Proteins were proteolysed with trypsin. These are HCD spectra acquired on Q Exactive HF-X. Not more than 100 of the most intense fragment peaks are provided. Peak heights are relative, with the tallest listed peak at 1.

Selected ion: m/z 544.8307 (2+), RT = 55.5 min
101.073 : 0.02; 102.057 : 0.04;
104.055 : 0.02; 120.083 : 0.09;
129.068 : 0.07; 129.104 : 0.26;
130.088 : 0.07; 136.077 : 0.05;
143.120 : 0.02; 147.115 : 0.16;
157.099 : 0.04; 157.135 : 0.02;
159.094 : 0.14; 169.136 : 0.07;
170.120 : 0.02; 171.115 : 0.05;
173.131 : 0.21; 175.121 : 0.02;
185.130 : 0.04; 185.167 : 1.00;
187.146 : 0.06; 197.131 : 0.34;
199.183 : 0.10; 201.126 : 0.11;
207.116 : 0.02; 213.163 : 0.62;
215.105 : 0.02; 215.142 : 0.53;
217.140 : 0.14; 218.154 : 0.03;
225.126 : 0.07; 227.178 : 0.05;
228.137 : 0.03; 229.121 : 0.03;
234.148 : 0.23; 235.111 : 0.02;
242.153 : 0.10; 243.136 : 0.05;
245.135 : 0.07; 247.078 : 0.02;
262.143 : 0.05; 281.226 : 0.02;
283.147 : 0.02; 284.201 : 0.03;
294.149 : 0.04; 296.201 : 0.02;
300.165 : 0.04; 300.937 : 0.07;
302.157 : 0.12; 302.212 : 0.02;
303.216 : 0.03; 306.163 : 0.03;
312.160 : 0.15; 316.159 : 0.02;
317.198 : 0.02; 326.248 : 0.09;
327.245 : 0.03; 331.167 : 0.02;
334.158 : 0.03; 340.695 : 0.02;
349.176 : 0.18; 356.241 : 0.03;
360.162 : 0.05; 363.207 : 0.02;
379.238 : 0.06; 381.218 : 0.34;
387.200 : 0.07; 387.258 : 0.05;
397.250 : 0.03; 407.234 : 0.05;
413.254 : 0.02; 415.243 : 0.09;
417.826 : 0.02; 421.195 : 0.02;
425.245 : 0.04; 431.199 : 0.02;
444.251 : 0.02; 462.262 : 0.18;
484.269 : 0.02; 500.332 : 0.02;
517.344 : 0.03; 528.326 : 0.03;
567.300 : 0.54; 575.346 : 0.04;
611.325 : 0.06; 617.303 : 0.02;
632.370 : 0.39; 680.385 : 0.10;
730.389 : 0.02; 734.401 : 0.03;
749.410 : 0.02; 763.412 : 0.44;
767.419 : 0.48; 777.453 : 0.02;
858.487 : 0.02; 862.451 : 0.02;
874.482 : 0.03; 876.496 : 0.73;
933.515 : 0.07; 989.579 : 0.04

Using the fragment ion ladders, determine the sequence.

In neutral form, the 2+ precursor at m/z 544.8307 has a mass of 1087.647 Da.

y ions read from the C-terminal end; the starting point is water plus a proton (19.018):
y1 147.115: +128.097 = K
y2 262.143: +115.028 = D
y3 349.176: +87.033 = S
y4 462.262: +113.086 = L/I
y5 575.346: +113.084 = L/I
y6 632.370: +57.024 = G
y7 763.412: +131.042 = M
y8 876.496: +113.084 = L/I
y9 989.579: +113.083 = L/I
The whole peptide (MH+) lies 99.08 above the last y ion, matching V

Here is the b series, read from the N-terminus and starting from a proton (1.007):
b2 213.163: +212.156 = a gap that fits L/I + V (order open)
b3 326.248: +113.085 = L/I

Matched peptide: VIIMGILSDK. Calculated mass: 1087.631 Da. The ladders do not distinguish L from I.

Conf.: 0.99
Marked peaks: imm M at 104.055 | y1-18 at 129.104 | y1-17 at 130.088 | y1 at 147.115 | a2 at 185.167 | b2 at 213.163 | y2 at 262.143 | internal GIL at 284.201 | internal IMG at 302.157 | b3 at 326.248 | y3-18 at 331.167 | y3 at 349.176 | internal IIMG at 415.243 | y4-18 at 444.251 | y4 at 462.262 | y5 at 575.346 | y6 at 632.370 | y7 at 763.412 | y8-18 at 858.487 | y8 at 876.496 | y9 at 989.579